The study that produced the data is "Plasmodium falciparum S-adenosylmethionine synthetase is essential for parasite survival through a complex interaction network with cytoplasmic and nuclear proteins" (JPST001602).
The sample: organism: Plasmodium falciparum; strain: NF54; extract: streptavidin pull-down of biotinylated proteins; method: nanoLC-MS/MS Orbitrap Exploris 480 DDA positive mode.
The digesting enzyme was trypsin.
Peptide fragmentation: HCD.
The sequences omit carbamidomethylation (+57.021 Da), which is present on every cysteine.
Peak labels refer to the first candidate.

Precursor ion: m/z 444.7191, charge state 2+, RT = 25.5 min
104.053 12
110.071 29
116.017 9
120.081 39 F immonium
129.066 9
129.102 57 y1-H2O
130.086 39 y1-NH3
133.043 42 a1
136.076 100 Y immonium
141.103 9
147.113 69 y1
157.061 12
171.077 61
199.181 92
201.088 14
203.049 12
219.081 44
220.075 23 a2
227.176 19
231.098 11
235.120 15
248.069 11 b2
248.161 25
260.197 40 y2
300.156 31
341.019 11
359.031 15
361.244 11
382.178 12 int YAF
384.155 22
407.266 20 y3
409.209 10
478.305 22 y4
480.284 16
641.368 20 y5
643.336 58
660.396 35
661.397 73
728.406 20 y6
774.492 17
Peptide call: CSYAFLK, high, 99%
Mods: only the fixed ones; Calculated mass: 887.4211 Da; Precursor error: +2.8 ppm; Backbone bonds with an ion: 6 of 6; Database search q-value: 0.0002; Stretches of unproven order: none